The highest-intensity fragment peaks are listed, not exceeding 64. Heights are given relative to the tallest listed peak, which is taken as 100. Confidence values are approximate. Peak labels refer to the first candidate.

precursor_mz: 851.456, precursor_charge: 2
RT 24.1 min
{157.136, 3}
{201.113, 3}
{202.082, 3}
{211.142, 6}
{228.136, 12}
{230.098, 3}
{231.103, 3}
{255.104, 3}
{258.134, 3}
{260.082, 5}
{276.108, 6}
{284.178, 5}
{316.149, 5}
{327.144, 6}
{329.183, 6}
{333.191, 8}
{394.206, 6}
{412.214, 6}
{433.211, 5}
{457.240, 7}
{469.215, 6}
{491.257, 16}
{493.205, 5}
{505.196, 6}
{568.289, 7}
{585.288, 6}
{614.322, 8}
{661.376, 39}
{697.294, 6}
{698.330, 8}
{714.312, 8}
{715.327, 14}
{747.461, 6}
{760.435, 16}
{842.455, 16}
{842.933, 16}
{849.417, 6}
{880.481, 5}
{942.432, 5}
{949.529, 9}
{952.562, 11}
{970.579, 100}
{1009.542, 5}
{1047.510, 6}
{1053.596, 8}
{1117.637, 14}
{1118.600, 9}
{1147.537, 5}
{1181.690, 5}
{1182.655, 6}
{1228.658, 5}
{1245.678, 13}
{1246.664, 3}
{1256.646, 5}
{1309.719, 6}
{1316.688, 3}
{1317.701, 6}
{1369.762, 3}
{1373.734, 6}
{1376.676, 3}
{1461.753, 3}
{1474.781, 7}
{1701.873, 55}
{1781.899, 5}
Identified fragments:
| m/z | ion |
|---|---|
| 970.58 | y9+ |
| 661.38 | y6+ |
| 491.26 | y4+ |
| 760.44 | y7+ |
| 842.46 | p-H2O++ |
| 842.93 | p-NH3++ |
| 1245.68 | y11+ |
| 228.14 | b2+ |
| 952.56 | y9-H2O+ |
| 614.32 | y11-H2O++ |
| 333.19 | y2+ |
| 714.31 | b7-H2O+ |
| 457.24 | b5+ |
| 1474.78 | y14+ |
| 585.29 | b6+ |
| 1373.73 | y13+ |
| 329.18 | b3+ |
| 1228.66 | y11-NH3+ |
| 1316.69 | y12+ |
Leading candidate: LNTGAQM(ox)PIVGLGTWK
Confidence: firm
Modifications: oxidation on M7 | Elemental formula: C76H124N20O22S | Calculated monoisotopic mass: 1700.8920 Da | Intensity explained: 50% | Bond coverage: 10 of 15 | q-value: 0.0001 | Protein: aldose reductase (LOC127359131, A0A8P4G4T6) | Location: 7-22 | Taxon: Dicentrarchus labrax | Neutral mass: 1700.897 Da | Residues whose order the peaks leave open: L1-N2, P8-I9, G11-L12, G13-T14, W15-K16

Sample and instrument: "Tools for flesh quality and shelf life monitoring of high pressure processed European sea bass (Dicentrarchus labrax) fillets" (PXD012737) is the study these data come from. Organism(s): Dicentrarchus labrax. Myofibrillar (Tris/DTT/SDS) or sarcoplasmic (Tris) muscle extracts, acrylamide alkylation, short-GeLC in-gel trypsin digestion, C18 cleanup; nanoLC ChromXP C18 45 min gradient, TripleTOF 5600, IDA library of pooled mixture then SWATH per pool. Sample details: run type: pooled QC. Proteolysis: trypsin. The instrument in this experiment was TripleTOF 5600.